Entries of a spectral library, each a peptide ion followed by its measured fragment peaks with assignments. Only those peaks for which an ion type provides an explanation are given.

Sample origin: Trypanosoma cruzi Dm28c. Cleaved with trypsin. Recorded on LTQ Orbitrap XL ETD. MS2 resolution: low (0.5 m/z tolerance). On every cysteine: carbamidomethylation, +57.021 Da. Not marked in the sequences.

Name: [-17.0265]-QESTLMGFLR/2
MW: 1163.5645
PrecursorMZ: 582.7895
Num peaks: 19
288.1 19 y2+
411.1 13 b4-H2O+
429.2 6 b4+
435.3 15 y3+
492.3 100 y4+
493.2 19 y4+ M+1
514.3 4 a5+
524.2 41 b5-H2O+
542.2 49 b5+
543.3 8 b5+ M+1
623.3 61 y5+
624.3 13 y5+ M+1
673.2 46 b6+
674.3 10 b6+ M+1
730.3 14 b7+
736.4 15 y6+
877.3 20 b8+
990.4 10 b9+
991.5 4 b9+ M+1
Reliability: very strong